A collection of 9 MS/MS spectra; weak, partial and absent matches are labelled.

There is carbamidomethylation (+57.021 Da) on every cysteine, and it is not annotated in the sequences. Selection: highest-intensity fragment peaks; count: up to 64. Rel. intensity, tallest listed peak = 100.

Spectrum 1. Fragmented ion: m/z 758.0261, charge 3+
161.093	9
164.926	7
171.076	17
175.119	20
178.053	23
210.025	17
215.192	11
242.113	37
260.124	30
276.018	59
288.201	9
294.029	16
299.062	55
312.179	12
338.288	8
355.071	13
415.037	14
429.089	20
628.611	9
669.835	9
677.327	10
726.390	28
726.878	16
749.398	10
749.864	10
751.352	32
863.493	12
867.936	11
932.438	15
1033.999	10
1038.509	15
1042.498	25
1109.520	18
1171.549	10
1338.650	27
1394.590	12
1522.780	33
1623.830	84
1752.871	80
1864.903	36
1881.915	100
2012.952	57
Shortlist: {"STAMEETAIW[Dioxidation]EQHTVTLHR": "85%"}
Formula: C96H150N28O34S
Precursor mass error: -1.1 ppm
Share of listed intensity explained: 57%
From protein: Tight junction protein 1 (Tjp1, P39447)
Position in protein: 10-28
Taxon: Mus musculus
Ions assigned:
161.093	9	a2
164.926	7	unassigned
171.076	17	b2-H2O
175.119	20	y1
178.053	23	unassigned
210.025	17	unassigned
215.192	11	unassigned
242.113	37	b3-H2O
260.124	30	b3
276.018	59	unassigned
288.201	9	unassigned
294.029	16	unassigned
299.062	55	unassigned
312.179	12	y2
338.288	8	unassigned
355.071	13	unassigned
415.037	14	unassigned
429.089	20	unassigned
628.611	9	unassigned
669.835	9	y10++
677.327	10	unassigned
726.390	28	unassigned
726.878	16	unassigned
749.398	10	unassigned
749.864	10	unassigned
751.352	32	unassigned
863.493	12	y7
867.936	11	y14-H2O++
932.438	15	unassigned
1033.999	10	unassigned
1038.509	15	unassigned
1042.498	25	y17++
1109.520	18	unassigned
1171.549	10	unassigned
1338.650	27	y10
1394.590	12	unassigned
1522.780	33	y12
1623.830	84	y13
1752.871	80	y14
1864.903	36	y15-NH3
1881.915	100	y15
2012.952	57	y16

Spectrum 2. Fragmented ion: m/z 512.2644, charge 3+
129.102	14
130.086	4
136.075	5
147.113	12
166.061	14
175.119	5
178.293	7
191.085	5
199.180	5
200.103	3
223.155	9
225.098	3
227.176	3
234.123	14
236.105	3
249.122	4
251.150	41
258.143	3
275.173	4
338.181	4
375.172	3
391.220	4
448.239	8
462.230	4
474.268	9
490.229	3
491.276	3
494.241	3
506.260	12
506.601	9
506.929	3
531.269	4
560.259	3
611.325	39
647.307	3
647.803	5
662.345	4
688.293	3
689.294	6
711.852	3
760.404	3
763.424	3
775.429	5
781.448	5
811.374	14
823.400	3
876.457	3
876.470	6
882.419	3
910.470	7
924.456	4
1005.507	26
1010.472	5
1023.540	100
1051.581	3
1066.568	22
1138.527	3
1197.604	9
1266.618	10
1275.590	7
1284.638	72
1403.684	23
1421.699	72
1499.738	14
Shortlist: {"LHSMK[Formyl]EGIHAQQK": "90%"}
Formula: C65H107N21O20S
Precursor mass error: -0.5 ppm
Share of listed intensity explained: 56%
From protein: Alpha-S1-casein (CSN1S1, P02662)
Position in protein: 135-147
Taxon: Bos taurus
Ions assigned:
129.102	14	y1-H2O
130.086	4	y1-NH3
136.075	5	unassigned
147.113	12	y1
166.061	14	unassigned
175.119	5	unassigned
178.293	7	unassigned
191.085	5	unassigned
199.180	5	unassigned
200.103	3	int AQ
223.155	9	a2
225.098	3	int HS
227.176	3	unassigned
234.123	14	unassigned
236.105	3	unassigned
249.122	4	unassigned
251.150	41	b2
258.143	3	y2-NH3
275.173	4	y2
338.181	4	b3
375.172	3	int SMK[Formyl]
391.220	4	y7++
448.239	8	unassigned
462.230	4	unassigned
474.268	9	y4
490.229	3	unassigned
491.276	3	unassigned
494.241	3	unassigned
506.260	12	parent-H2O+++
506.601	9	unassigned
506.929	3	unassigned
531.269	4	b9++
560.259	3	unassigned
611.325	39	y5
647.307	3	unassigned
647.803	5	unassigned
662.345	4	unassigned
688.293	3	unassigned
689.294	6	unassigned
711.852	3	unassigned
760.404	3	unassigned
763.424	3	unassigned
775.429	5	unassigned
781.448	5	unassigned
811.374	14	b7
823.400	3	unassigned
876.457	3	unassigned
876.470	6	unassigned
882.419	3	unassigned
910.470	7	y8
924.456	4	b8
1005.507	26	unassigned
1010.472	5	unassigned
1023.540	100	unassigned
1051.581	3	unassigned
1066.568	22	y9
1138.527	3	unassigned
1197.604	9	y10
1266.618	10	y11-H2O
1275.590	7	unassigned
1284.638	72	y11
1403.684	23	y12-H2O
1421.699	72	y12
1499.738	14	unassigned

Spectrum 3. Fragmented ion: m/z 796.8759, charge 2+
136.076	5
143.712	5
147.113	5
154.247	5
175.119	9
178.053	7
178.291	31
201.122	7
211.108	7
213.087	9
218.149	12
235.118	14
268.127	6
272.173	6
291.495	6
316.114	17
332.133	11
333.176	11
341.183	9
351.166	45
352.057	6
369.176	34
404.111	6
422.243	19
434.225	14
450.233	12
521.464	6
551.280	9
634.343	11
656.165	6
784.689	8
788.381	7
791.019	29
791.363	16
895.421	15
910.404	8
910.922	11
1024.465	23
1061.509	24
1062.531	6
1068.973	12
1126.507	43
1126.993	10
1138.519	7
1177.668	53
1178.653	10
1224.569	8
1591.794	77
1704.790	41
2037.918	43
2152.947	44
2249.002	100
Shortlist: {"IN[Ammonia-loss]GTVTENM[Oxidation]SLTDAK": "70%"}
Ions assigned:
136.076	5	unassigned
143.712	5	unassigned
147.113	5	y1
154.247	5	unassigned
175.119	9	unassigned
178.053	7	unassigned
178.291	31	unassigned
201.122	7	y2-NH3
211.108	7	b2
213.087	9	unassigned
218.149	12	y2
235.118	14	unassigned
268.127	6	b3
272.173	6	unassigned
291.495	6	unassigned
316.114	17	unassigned
332.133	11	unassigned
333.176	11	y3
341.183	9	a4
351.166	45	b4-H2O
352.057	6	unassigned
369.176	34	b4
404.111	6	unassigned
422.243	19	unassigned
434.225	14	y4
450.233	12	b5-H2O
521.464	6	unassigned
551.280	9	b6-H2O
634.343	11	y6
656.165	6	unassigned
784.689	8	unassigned
788.381	7	unassigned
791.019	29	unassigned
791.363	16	unassigned
895.421	15	y8
910.404	8	unassigned
910.922	11	unassigned
1024.465	23	y9
1061.509	24	y10-CH4SO
1062.531	6	unassigned
1068.973	12	unassigned
1126.507	43	unassigned
1126.993	10	unassigned
1138.519	7	unassigned
1177.668	53	unassigned
1178.653	10	unassigned
1224.569	8	y11
1591.794	77	unassigned
1704.790	41	unassigned
2037.918	43	unassigned
2152.947	44	unassigned
2249.002	100	unassigned

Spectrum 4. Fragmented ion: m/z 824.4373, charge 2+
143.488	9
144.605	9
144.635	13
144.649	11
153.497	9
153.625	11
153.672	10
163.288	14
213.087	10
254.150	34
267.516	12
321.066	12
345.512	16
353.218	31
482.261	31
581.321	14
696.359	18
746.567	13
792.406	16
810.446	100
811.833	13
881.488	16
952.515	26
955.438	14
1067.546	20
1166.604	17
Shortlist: {"[Delta:H(2)C(2)]-LNVEVDAAPPVDLNR": "90%"}
Precursor mass error: -1.7 ppm
Share of listed intensity explained: 61%
From protein: Keratin, type I cuticular Ha5 (Krt35, Q497I4)
Position in protein: 250-264
Taxon: Mus musculus
Ions assigned:
143.488	9	unassigned
144.605	9	unassigned
144.635	13	unassigned
144.649	11	unassigned
153.497	9	unassigned
153.625	11	unassigned
153.672	10	unassigned
163.288	14	unassigned
213.087	10	unassigned
254.150	34	b2
267.516	12	unassigned
321.066	12	unassigned
345.512	16	unassigned
353.218	31	b3
482.261	31	b4
581.321	14	b5
696.359	18	b6
746.567	13	unassigned
792.406	16	unassigned
810.446	100	y7
811.833	13	unassigned
881.488	16	y8
952.515	26	y9
955.438	14	unassigned
1067.546	20	y10
1166.604	17	y11

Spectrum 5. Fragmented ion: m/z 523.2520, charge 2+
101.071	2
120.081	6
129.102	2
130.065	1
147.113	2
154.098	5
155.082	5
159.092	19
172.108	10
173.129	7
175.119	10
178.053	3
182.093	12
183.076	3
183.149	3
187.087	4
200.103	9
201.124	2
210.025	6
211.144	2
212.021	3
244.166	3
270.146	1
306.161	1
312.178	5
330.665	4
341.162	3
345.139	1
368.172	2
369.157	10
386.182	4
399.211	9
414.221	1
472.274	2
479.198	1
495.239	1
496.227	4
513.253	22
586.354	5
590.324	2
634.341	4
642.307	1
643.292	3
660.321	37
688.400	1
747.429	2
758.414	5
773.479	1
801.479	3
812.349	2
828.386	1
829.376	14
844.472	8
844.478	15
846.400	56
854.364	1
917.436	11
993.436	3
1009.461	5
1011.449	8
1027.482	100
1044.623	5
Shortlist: {"QAWFNSHR": "99%"}
Formula: C47H64N16O12
Precursor mass error: +0.5 ppm
Share of listed intensity explained: 53%
From protein: PAT complex subunit CCDC47 (Ccdc47, Q9D024)
Position in protein: 165-172
Taxon: Mus musculus
Ions assigned:
101.071	2	a1
120.081	6	F immonium
129.102	2	unassigned
130.065	1	unassigned
147.113	2	unassigned
154.098	5	unassigned
155.082	5	unassigned
159.092	19	W immonium
172.108	10	a2
173.129	7	unassigned
175.119	10	y1
178.053	3	unassigned
182.093	12	b2-H2O
183.076	3	b2-NH3
183.149	3	unassigned
187.087	4	unassigned
200.103	9	b2
201.124	2	unassigned
210.025	6	unassigned
211.144	2	unassigned
212.021	3	unassigned
244.166	3	unassigned
270.146	1	unassigned
306.161	1	unassigned
312.178	5	y2
330.665	4	y5++
341.162	3	unassigned
345.139	1	unassigned
368.172	2	b3-H2O
369.157	10	b3-NH3
386.182	4	b3
399.211	9	y3
414.221	1	unassigned
472.274	2	unassigned
479.198	1	unassigned
495.239	1	y4-H2O
496.227	4	y4-NH3
513.253	22	y4
586.354	5	unassigned
590.324	2	unassigned
634.341	4	unassigned
642.307	1	y5-H2O
643.292	3	y5-NH3
660.321	37	y5
688.400	1	unassigned
747.429	2	unassigned
758.414	5	unassigned
773.479	1	unassigned
801.479	3	unassigned
812.349	2	unassigned
828.386	1	y6-H2O
829.376	14	y6-NH3
844.472	8	unassigned
844.478	15	unassigned
846.400	56	y6
854.364	1	b7-NH3
917.436	11	y7
993.436	3	unassigned
1009.461	5	unassigned
1011.449	8	unassigned
1027.482	100	unassigned
1044.623	5	unassigned

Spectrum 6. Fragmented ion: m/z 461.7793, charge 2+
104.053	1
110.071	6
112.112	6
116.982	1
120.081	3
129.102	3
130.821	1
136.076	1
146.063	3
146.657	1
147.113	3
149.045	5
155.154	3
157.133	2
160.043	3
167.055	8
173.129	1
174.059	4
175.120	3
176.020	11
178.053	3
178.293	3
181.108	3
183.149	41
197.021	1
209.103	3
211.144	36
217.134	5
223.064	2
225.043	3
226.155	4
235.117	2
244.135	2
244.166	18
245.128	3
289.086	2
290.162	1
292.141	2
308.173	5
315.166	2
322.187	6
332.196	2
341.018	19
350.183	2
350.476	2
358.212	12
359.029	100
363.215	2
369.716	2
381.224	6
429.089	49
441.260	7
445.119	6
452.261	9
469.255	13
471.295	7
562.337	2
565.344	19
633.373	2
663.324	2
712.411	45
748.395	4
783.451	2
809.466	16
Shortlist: {"[Delta:H(2)C(2)]-LAFIAHPK": "80%"}
Ions assigned:
104.053	1	unassigned
110.071	6	H immonium
112.112	6	a1
116.982	1	unassigned
120.081	3	F immonium
129.102	3	y1-H2O
130.821	1	unassigned
136.076	1	unassigned
146.063	3	unassigned
146.657	1	unassigned
147.113	3	y1
149.045	5	unassigned
155.154	3	unassigned
157.133	2	unassigned
160.043	3	unassigned
167.055	8	unassigned
173.129	1	unassigned
174.059	4	unassigned
175.120	3	unassigned
176.020	11	unassigned
178.053	3	unassigned
178.293	3	unassigned
181.108	3	unassigned
183.149	41	a2
197.021	1	unassigned
209.103	3	unassigned
211.144	36	b2
217.134	5	unassigned
223.064	2	unassigned
225.043	3	unassigned
226.155	4	y2-H2O
235.117	2	unassigned
244.135	2	unassigned
244.166	18	y2
245.128	3	unassigned
289.086	2	unassigned
290.162	1	unassigned
292.141	2	unassigned
308.173	5	unassigned
315.166	2	unassigned
322.187	6	int IAH
332.196	2	int AFI
341.018	19	unassigned
350.183	2	unassigned
350.476	2	unassigned
358.212	12	b3
359.029	100	unassigned
363.215	2	y3-H2O
369.716	2	unassigned
381.224	6	y3
429.089	49	unassigned
441.260	7	unassigned
445.119	6	unassigned
452.261	9	y4
469.255	13	int FIAH
471.295	7	b4
562.337	2	unassigned
565.344	19	y5
633.373	2	unassigned
663.324	2	unassigned
712.411	45	y6
748.395	4	unassigned
783.451	2	y7
809.466	16	unassigned

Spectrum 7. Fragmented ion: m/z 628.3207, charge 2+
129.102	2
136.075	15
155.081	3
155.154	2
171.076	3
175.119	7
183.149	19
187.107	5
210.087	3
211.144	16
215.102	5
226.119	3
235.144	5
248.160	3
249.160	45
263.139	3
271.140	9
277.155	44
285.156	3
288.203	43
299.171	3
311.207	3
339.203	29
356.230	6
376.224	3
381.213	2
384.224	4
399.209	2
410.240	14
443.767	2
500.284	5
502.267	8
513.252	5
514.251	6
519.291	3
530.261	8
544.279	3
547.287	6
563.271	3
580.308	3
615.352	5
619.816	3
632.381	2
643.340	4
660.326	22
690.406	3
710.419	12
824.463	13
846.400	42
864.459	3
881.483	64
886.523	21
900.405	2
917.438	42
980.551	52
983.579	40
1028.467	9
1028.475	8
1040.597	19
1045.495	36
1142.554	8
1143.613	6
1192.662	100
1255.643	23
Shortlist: {"[Delta:H(2)C(2)]-LAQAWFNSHR": "50%"}
Ions assigned:
129.102	2	unassigned
136.075	15	unassigned
155.081	3	unassigned
155.154	2	unassigned
171.076	3	unassigned
175.119	7	y1
183.149	19	a2
187.107	5	unassigned
210.087	3	unassigned
211.144	16	b2
215.102	5	unassigned
226.119	3	unassigned
235.144	5	unassigned
248.160	3	unassigned
249.160	45	unassigned
263.139	3	unassigned
271.140	9	int AQA
277.155	44	unassigned
285.156	3	unassigned
288.203	43	unassigned
299.171	3	unassigned
311.207	3	a3
339.203	29	b3
356.230	6	unassigned
376.224	3	unassigned
381.213	2	unassigned
384.224	4	unassigned
399.209	2	y3
410.240	14	b4
443.767	2	unassigned
500.284	5	unassigned
502.267	8	unassigned
513.252	5	y4
514.251	6	y8-H2O++
519.291	3	unassigned
530.261	8	unassigned
544.279	3	unassigned
547.287	6	unassigned
563.271	3	unassigned
580.308	3	unassigned
615.352	5	unassigned
619.816	3	unassigned
632.381	2	unassigned
643.340	4	unassigned
660.326	22	y5
690.406	3	unassigned
710.419	12	unassigned
824.463	13	unassigned
846.400	42	y6
864.459	3	unassigned
881.483	64	unassigned
886.523	21	unassigned
900.405	2	y7-NH3
917.438	42	y7
980.551	52	unassigned
983.579	40	unassigned
1028.467	9	y8-NH3
1028.475	8	unassigned
1040.597	19	unassigned
1045.495	36	y8
1142.554	8	unassigned
1143.613	6	unassigned
1192.662	100	unassigned
1255.643	23	unassigned

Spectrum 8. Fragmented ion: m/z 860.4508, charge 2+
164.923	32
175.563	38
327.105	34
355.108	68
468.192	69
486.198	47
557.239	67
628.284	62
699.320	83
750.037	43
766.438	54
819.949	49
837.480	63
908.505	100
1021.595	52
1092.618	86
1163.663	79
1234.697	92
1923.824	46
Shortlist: {"[Formyl]-CPSIAAAIAAVNALHGR": "40%"}
Ions assigned:
164.923	32	unassigned
175.563	38	unassigned
327.105	34	unassigned
355.108	68	b3-H2O
468.192	69	b4-H2O
486.198	47	b4
557.239	67	b5
628.284	62	b6
699.320	83	b7
750.037	43	unassigned
766.438	54	y7
819.949	49	unassigned
837.480	63	y8
908.505	100	y9
1021.595	52	y10
1092.618	86	y11
1163.663	79	y12
1234.697	92	y13
1923.824	46	unassigned

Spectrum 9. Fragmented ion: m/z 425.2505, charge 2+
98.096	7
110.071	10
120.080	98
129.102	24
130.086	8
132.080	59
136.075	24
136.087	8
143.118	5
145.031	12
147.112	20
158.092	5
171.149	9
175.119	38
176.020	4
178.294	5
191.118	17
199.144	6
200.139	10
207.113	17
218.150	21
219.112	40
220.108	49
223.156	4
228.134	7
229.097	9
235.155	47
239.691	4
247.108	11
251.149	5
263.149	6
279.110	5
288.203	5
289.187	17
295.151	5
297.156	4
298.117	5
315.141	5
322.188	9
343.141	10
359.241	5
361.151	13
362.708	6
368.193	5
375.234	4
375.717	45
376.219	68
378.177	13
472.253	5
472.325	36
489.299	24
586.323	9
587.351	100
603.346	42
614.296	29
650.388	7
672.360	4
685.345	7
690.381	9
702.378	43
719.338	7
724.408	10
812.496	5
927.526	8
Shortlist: {"[Delta:H(2)C(2)]-VHDLALR": "85%"}
Precursor mass error: -0.5 ppm
Share of listed intensity explained: 25%
From protein: Putative RNA-binding protein Luc7-like 2 (Luc7l2, Q7TNC4)
Position in protein: 62-68
Taxon: Mus musculus
Ions assigned:
98.096	7	a1
110.071	10	H immonium
120.080	98	unassigned
129.102	24	unassigned
130.086	8	unassigned
132.080	59	unassigned
136.075	24	unassigned
136.087	8	unassigned
143.118	5	unassigned
145.031	12	unassigned
147.112	20	unassigned
158.092	5	y1-NH3
171.149	9	unassigned
175.119	38	y1
176.020	4	unassigned
178.294	5	unassigned
191.118	17	unassigned
199.144	6	unassigned
200.139	10	unassigned
207.113	17	unassigned
218.150	21	unassigned
219.112	40	unassigned
220.108	49	unassigned
223.156	4	unassigned
228.134	7	unassigned
229.097	9	unassigned
235.155	47	a2
239.691	4	unassigned
247.108	11	unassigned
251.149	5	unassigned
263.149	6	b2
279.110	5	unassigned
288.203	5	y2
289.187	17	unassigned
295.151	5	unassigned
297.156	4	unassigned
298.117	5	unassigned
315.141	5	unassigned
322.188	9	unassigned
343.141	10	unassigned
359.241	5	y3
361.151	13	unassigned
362.708	6	y6++
368.193	5	unassigned
375.234	4	unassigned
375.717	45	unassigned
376.219	68	unassigned
378.177	13	b3
472.253	5	unassigned
472.325	36	y4
489.299	24	unassigned
586.323	9	unassigned
587.351	100	y5
603.346	42	unassigned
614.296	29	unassigned
650.388	7	unassigned
672.360	4	unassigned
685.345	7	unassigned
690.381	9	unassigned
702.378	43	unassigned
719.338	7	unassigned
724.408	10	y6
812.496	5	unassigned
927.526	8	unassigned

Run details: Sampled organism(s): Mus musculus. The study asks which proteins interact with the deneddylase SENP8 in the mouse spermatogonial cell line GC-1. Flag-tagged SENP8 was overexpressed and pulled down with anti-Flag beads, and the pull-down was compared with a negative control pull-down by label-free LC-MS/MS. Peptides were generated by digestion with trypsin. Tandem mass spectra were obtained on Orbitrap Fusion Lumos. Processing: isotope clusters collapsed and converted to charge 1; other peaks left as measured.